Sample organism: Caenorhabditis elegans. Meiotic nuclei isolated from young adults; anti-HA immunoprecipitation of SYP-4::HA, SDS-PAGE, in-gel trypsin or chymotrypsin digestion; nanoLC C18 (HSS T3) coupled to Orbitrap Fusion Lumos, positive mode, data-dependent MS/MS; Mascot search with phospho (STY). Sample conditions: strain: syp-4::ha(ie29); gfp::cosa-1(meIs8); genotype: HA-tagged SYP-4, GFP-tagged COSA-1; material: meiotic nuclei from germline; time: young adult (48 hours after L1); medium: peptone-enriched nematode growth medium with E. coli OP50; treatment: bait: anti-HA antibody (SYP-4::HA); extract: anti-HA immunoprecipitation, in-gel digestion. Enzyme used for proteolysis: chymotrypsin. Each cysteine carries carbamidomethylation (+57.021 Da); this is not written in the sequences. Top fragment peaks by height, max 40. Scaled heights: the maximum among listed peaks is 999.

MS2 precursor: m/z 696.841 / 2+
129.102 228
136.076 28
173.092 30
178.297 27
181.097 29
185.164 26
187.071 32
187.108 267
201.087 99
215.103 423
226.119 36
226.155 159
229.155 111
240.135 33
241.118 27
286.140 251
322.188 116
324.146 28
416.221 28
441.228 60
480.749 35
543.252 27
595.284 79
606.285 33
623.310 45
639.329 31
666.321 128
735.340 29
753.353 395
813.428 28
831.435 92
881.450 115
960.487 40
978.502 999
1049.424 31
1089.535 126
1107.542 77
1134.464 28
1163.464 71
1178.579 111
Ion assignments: 173.092 AE-CO internal | 187.071 AD internal | 187.108 a2 | 201.087 AE internal | 215.103 b2 | 226.155 PK internal | 286.140 b3 | 322.188 y2 | 441.228 y8++ | 480.749 y9-H2O++ | 595.284 y5 | 623.310 b6-NH3 | 639.329 y12++ | 666.321 y6 | 735.340 y7-H2O | 753.353 y7 | 881.450 y8 | 960.487 y9-H2O | 978.502 y9 | 1089.535 y10-H2O | 1107.542 y10 | 1178.579 y11
Candidates, best first:
- DVAEPKSASADRF [near certain]
Modified residues: none
Monoisotopic mass: 1391.6681 Da
Source protein: transketolase (tkt-1, O17759)
Protein positions: 55-67
Measured neutral mass: 1391.667 Da